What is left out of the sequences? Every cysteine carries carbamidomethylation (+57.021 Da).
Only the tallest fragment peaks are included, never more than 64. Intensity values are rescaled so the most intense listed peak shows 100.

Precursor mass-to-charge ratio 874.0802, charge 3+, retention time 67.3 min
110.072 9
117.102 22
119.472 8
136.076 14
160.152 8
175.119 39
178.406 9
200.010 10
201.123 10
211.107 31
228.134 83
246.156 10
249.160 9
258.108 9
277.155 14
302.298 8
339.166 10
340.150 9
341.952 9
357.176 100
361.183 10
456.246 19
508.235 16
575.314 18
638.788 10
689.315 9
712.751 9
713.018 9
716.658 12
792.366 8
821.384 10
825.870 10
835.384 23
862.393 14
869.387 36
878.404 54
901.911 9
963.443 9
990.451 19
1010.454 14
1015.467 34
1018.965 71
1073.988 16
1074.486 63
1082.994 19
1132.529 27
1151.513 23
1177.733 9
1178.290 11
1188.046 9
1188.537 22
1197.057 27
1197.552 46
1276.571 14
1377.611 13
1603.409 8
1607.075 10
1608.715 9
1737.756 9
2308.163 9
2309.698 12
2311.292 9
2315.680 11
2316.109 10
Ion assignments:
ion	m/z
y(1)	175.12
y(3)	361.18
y(5)	575.31
y(7)	821.38
y(8)	878.40
y(9)	1015.47
y(9)++	508.24
y(11)	1276.57
y(11)++	638.79
y(12)	1377.61
y(12)++	689.32
y(14)++	825.87
y(15)	1737.76
y(15)++	869.39
y(16)++	990.45
y(17)++	1018.97
y(18)++	1082.99
y(19)++	1132.53
y(20)++	1197.06
b(2)	228.13
b(3)	357.18
b(4)	456.25
y(17)-NH3++	1010.45
y(18)-H2O++	1073.99
y(18)-NH3++	1074.49
y(20)-H2O++	1188.05
y(20)-NH3++	1188.54
b(2)-NH3	211.11
b(3)-H2O	339.17
b(3)-NH3	340.15
int QE	258.11
H immonium	110.07
y(20)++ iso1	1197.55
ID: VQEVQGK[GG]SCLTNFHGMDITADR (99%)
Calculated monoisotopic mass: 2619.2170 Da
Matched intensity: 72%
Backbone bonds with an ion: 15 of 21
From protein: Small ribosomal subunit protein eS1 (RPS1, A0A0F7SNW6)
Protein's organism: Phaffia rhodozyma
Precursor neutral mass: 2619.219 Da

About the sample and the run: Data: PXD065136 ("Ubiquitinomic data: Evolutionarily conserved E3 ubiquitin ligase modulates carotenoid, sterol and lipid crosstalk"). The analysed material came from Phaffia rhodozyma. Recorded for this sample: strain: CBS 6938; material: cells; time: 12 h culture; extract: K-ε-GG ubiquitin remnant peptide enrichment. Proteins were cut into peptides with trypsin. Instrument and fragmentation method: Q Exactive HF-X, HCD.